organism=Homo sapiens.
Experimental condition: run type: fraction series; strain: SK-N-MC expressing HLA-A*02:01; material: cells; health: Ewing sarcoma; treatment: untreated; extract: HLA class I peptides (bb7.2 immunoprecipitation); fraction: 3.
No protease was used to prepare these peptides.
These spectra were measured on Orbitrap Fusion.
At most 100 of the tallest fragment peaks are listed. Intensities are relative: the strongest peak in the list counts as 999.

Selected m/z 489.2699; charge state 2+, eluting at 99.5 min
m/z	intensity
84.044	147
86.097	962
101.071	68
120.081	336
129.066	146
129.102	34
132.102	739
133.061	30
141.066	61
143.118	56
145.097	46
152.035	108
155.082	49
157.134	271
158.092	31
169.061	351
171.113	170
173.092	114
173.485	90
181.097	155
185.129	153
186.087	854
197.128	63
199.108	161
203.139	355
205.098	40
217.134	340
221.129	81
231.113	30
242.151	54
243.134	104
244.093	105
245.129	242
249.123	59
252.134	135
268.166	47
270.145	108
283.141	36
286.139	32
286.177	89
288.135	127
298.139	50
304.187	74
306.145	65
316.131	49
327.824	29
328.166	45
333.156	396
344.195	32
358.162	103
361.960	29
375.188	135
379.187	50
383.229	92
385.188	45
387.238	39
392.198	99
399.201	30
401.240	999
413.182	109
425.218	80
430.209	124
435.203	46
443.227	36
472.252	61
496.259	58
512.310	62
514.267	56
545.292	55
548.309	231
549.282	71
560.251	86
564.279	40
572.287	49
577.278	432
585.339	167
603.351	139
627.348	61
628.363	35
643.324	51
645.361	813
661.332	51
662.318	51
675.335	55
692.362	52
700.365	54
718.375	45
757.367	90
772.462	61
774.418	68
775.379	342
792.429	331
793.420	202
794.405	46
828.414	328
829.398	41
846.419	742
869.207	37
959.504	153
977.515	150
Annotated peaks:
  86.097 immonium L/I
  132.102 y1
  120.081 immonium F
  157.134 a2
  585.339 b6-H2O
  185.129 b2
  84.044 immonium Q-NH3
  603.351 b6
  375.188 y3
  288.135 int TFG-H2O
  243.134 y2-NH3
  358.162 y3-NH3
  286.177 b3
  101.071 immonium Q
  306.145 int TFG
  472.252 b5-H2O
  675.335 y6-NH3
  545.292 y5
  700.365 b7-H2O
  242.151 y2-H2O
  692.362 y6
  268.166 b3-H2O
  718.375 b7
  286.139 int GLD
Hits:
- ALTFGLDQL (60%)
- ALTFGLDQI (40%)
Measured neutral mass: 976.525 Da